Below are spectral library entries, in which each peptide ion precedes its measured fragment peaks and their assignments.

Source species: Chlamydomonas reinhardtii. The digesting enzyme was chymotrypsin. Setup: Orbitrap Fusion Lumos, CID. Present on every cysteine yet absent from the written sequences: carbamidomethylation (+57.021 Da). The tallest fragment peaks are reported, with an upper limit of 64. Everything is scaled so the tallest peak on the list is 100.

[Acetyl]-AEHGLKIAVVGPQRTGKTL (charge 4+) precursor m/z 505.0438
(171.112 | 5)
(229.154 | 4)
(273.159 | 5)
(310.138 | 7)
(318.181 | 18)
(369.249 | 33)
(387.218 | 4) b7-H2O 2+
(396.224 | 8) b7 2+
(403.270 | 7)
(417.745 | 5)
(421.213 | 100)
(424.557 | 4)
(427.950 | 11)
(431.265 | 20)
(431.742 | 7) b8 2+
(437.760 | 6)
(438.011 | 4)
(444.522 | 4) y17 4+
(447.607 | 4)
(447.759 | 6)
(450.765 | 4) y8 2+
(462.274 | 4)
(462.608 | 4)
(467.279 | 4)
(472.260 | 4)
(472.524 | 4)
(477.034 | 4)
(479.277 | 21) y9 2+
(481.277 | 5) b9 2+
(496.236 | 5)
(497.259 | 7)
(498.595 | 10)
(498.921 | 4)
(499.292 | 4)
(500.543 | 11) p-H2O 4+
(500.790 | 9) p-NH3 4+
(509.344 | 4)
(528.811 | 23) y10 2+
(530.810 | 7) b10 2+
(546.675 | 5) y16 3+
(550.262 | 9) b5
(578.345 | 19) y11 2+
(581.267 | 50)
(583.346 | 7)
(592.359 | 4) y17 3+
(592.694 | 5) y17 3+ 13C
(595.676 | 9) b17 3+
(596.010 | 14) b17 3+ 13C
(605.648 | 4)
(613.864 | 19) y12 2+
(620.324 | 8)
(629.359 | 4) b18 3+
(635.365 | 5)
(635.702 | 7)
(649.332 | 5)
(670.403 | 5) y13 2+
(670.907 | 5) y13 2+ 13C
(678.357 | 11) b6
(690.902 | 11)
(691.795 | 10)
(694.351 | 36)
(702.393 | 10)
(841.420 | 98)
(865.456 | 22)
Conf.: secure